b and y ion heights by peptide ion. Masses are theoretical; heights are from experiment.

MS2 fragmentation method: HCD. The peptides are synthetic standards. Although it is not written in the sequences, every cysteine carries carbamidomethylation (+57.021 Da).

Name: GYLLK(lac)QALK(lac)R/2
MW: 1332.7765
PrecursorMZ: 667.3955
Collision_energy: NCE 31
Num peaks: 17
175.119 37 y1
221.092 66 b2
334.176 78 b3
375.235 19 y2
444.269 15 y6++
447.260 8 b4
488.319 25 y3
500.811 7 y7++
557.353 4 y8++
559.356 43 y4
647.376 4 b5
687.415 87 y5
775.435 1 b6
846.472 4 b7
887.531 100 y6
1000.615 63 y7
1113.699 20 y8

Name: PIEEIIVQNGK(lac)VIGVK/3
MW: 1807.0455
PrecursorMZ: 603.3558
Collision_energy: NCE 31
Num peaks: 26
147.113 32 y1
211.144 16 b2
246.181 6 y2
303.203 40 y3
340.187 26 b3
386.750 2 y7++
416.287 27 y4
443.771 1 y8++
469.229 58 b4
507.801 2 y9++
515.355 20 y5
582.313 100 b5
647.356 4 b11++
695.397 57 b6
715.471 8 y6
734.940 1 y13++
753.432 1 b13++
772.493 29 y7
794.466 11 b7
886.536 48 y8
922.524 3 b8
1014.594 15 y9
1093.589 1 b10
1113.663 5 y10
1226.747 1 y11
1293.705 1 b11

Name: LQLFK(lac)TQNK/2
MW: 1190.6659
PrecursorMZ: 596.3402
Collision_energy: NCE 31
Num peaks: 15
147.113 21 y1
242.150 100 b2
261.156 14 y2
355.234 14 b3
389.214 23 y3
402.237 2 b6++
419.227 2 y6++
490.262 27 y4
502.302 1 b4
690.378 30 y5
702.419 1 b5
803.466 2 b6
837.446 37 y6
950.531 53 y7
1078.589 2 y8

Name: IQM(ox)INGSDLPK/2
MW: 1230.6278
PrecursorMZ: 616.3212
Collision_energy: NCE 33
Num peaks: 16
147.113 20 y1
242.150 65 b2
244.166 81 y2
357.250 22 y3
389.185 25 b3
472.277 7 y4
495.750 6 y9++
502.269 2 b4
559.309 6 y5
559.779 7 y10++
616.330 100 y6
730.373 55 y7
843.457 51 y8
875.393 4 b8
990.492 63 y9
1118.551 3 y10

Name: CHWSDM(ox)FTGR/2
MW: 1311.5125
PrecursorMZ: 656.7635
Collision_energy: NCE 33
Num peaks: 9
175.119 55 y1
232.140 13 y2
333.188 16 y3
480.257 13 y4
576.748 27 y9++
627.292 25 y5
742.319 13 y6
829.351 71 y7
1015.430 100 y8

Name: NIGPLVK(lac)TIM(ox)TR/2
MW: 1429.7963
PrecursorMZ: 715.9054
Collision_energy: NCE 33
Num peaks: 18
175.119 68 y1
228.134 99 b2
276.167 13 y2
285.156 29 b3
382.208 7 b4
419.229 9 y6++
423.202 19 y3
468.763 15 y7++
536.286 28 y4
573.831 11 y9++
578.326 6 b10++
602.342 5 y10++
637.334 90 y5
837.450 100 y6
936.518 48 y7
1049.602 11 y8
1146.655 17 y9
1203.677 27 y10

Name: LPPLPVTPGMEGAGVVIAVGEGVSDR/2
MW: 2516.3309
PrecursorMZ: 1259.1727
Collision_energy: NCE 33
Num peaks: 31
175.119 19 y1
211.144 47 b2
290.146 1 y2
308.197 100 b3
377.178 6 y3
421.281 31 b4
518.334 3 b5
533.268 20 y5
617.402 6 b6
662.310 3 y6
718.450 9 b7
719.332 25 y7
818.400 13 y8
889.437 22 y9
900.451 24 y19++
950.975 5 y20++
1002.521 16 y10
1049.036 7 y22++
1101.590 20 y11
1105.578 2 y23++
1154.104 2 y24++
1200.658 4 y12
1202.631 80 y25++
1257.680 17 y13
1328.717 6 y14
1385.738 27 y15
1514.781 12 y16
1645.821 5 y17
1702.843 7 y18
1799.896 67 y19
1900.943 13 y20

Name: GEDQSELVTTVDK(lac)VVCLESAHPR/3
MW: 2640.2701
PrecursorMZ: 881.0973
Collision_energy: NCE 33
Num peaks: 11
175.119 46 y1
187.071 74 b2
272.172 100 y2
302.098 46 b3
409.231 47 y3
430.157 13 b4
480.268 12 y4
517.189 10 b5
567.300 48 y5
696.342 72 y6
809.426 43 y7

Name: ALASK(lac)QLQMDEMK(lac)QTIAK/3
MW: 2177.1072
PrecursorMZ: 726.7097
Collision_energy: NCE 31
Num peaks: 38
147.113 100 y1
166.121 2 y3++
185.128 68 b2
218.150 52 y2
256.166 17 b3
280.674 1 y5++
331.234 19 y3
336.190 8 b6++
343.198 24 b4
380.732 8 y6++
392.732 6 b7++
432.282 31 y4
446.252 18 y7++
510.773 2 y8++
543.314 19 b5
560.340 39 y5
579.795 1 b10++
633.807 1 y10++
644.316 7 b11++
671.372 25 b6
754.378 1 y12++
760.456 54 y6
784.456 16 b7
809.894 2 b13++
891.497 31 y7
912.515 9 b8
961.982 1 y15++
997.500 5 y16++
1020.539 24 y8
1043.555 3 b9
1135.566 22 y9
1158.582 5 b10
1266.607 21 y10
1287.625 5 b11
1394.665 3 y11
1418.665 1 b12
1507.750 1 y12
1635.808 1 y13

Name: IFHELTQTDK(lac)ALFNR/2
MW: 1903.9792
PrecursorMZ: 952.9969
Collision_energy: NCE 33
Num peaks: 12
175.119 30 y1
398.219 58 b3
527.261 51 b4
640.345 27 b5
820.468 20 y6
822.921 25 y13++
1036.542 43 y8
1164.601 37 y9
1265.648 100 y10
1378.733 67 y11
1469.763 26 b12
1507.775 41 y12